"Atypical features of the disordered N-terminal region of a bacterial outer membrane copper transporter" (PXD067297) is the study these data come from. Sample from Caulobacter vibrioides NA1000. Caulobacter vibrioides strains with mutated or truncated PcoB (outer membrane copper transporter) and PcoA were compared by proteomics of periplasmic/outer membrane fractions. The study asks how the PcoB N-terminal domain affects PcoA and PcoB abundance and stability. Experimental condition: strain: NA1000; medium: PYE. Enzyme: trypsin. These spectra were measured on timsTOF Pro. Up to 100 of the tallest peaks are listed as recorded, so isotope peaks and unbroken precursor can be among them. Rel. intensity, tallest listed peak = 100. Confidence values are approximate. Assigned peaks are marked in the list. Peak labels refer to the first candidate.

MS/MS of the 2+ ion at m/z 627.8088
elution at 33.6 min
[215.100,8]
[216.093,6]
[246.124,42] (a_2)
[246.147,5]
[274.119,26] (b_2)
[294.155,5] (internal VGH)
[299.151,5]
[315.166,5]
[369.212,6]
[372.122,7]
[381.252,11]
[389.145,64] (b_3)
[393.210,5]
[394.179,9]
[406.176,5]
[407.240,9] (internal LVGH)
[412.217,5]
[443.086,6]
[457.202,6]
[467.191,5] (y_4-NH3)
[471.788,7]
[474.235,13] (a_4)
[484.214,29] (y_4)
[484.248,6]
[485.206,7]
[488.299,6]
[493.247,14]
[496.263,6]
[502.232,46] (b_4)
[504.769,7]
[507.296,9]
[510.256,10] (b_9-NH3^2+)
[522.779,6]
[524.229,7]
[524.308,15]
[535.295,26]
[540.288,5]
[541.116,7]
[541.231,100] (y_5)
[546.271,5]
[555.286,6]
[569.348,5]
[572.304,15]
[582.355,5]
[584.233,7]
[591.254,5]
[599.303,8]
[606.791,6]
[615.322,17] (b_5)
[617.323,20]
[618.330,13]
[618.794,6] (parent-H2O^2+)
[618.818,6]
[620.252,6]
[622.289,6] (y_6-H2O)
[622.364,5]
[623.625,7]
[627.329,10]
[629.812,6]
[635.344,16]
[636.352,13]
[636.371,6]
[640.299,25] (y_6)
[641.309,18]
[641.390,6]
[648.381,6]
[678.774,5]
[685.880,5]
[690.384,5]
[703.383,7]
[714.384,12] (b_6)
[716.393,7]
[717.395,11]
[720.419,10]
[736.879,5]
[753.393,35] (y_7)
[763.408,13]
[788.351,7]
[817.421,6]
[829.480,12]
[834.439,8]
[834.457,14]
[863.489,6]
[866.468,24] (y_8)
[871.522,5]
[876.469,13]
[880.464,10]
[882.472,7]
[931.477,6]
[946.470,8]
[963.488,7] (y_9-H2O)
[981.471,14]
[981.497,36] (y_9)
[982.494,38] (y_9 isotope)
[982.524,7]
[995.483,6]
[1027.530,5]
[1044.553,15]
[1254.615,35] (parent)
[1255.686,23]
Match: C[+57.0215]IDLLVGHQAE, probability 0.99
PTMs: carbamidomethylation on C1
Theoretical neutral mass: 1253.6074 Da
Error: -3.5 ppm
Cleavages seen: 6 of 10
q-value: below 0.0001
Protein match: Probable coniferyl aldehyde dehydrogenase (calB, Q9A777)
Position in protein: 45-55
Organism: Caulobacter vibrioides
Neutral mass: 1253.603 Da
Residues whose order the peaks leave open: C1-I2, H8-E11